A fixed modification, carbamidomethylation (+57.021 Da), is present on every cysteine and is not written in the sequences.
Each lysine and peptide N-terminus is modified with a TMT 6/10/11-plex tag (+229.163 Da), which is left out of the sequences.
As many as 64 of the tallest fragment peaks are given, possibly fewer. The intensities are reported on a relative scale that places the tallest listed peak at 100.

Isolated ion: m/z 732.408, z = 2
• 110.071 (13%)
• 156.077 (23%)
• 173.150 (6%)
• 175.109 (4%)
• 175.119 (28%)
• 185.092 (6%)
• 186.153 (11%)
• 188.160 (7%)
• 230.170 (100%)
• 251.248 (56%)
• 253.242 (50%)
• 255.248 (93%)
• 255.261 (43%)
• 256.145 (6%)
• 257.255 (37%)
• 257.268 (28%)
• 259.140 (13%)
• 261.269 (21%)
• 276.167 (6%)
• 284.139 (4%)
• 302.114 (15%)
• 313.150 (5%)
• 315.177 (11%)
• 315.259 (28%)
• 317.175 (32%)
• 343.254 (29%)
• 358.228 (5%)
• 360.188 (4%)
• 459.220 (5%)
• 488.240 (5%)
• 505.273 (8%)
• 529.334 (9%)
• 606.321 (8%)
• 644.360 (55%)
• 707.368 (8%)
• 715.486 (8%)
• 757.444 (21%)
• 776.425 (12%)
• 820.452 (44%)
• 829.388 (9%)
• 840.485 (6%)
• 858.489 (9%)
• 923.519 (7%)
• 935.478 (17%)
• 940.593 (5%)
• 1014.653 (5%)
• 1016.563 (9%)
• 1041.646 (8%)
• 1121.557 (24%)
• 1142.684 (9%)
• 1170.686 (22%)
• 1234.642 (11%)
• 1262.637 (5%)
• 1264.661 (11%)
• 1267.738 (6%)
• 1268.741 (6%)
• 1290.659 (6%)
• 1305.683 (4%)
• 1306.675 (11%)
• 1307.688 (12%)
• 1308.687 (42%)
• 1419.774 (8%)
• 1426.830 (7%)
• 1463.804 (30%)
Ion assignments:
175.119,y1
276.167,y2
505.273,y5
606.321,y6
707.368,y7
820.452,y8
935.478,y9
1121.557,y10
343.254,b1
529.334,b2
644.360,b3
757.444,b4
858.489,b5
1016.563,b7
259.140,y2-NH3
360.188,y3-NH3
840.485,b5-H2O
315.259,a1
1463.804,prec
230.170,cleaved tag
Rank 1: LWDLTTGATTR, probability 99%
Modified residues: only the fixed ones | Chemical formula: C62[13C]4H107N16[15N]O20 | Theoretical neutral mass: 1462.7983 Da | Backbone bonds with an ion: 9 of 10 | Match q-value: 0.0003 | Protein match: Small ribosomal subunit protein RACK1 (A0A3Q2DCN2) | Precursor neutral mass: 1462.801 Da
Likely also present: QKPQTEPWNWPWH [z=3] - y1 156.077, b2 715.486, b4 940.593, b5 1041.646, b6 1170.686, b7 1267.738

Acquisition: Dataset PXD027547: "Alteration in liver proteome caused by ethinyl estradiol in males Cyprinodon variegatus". The sample comes from Cyprinodon variegatus. The sample: run type: fraction series; material: liver; sex: male; TMT mix: 5 ethinyl estradiol 100 ng/L pools and 5 solvent control (DMSO) pools; time: 7 days exposure. The protein sample was treated with trypsin for digestion. Spectrometer: LTQ Orbitrap Elite.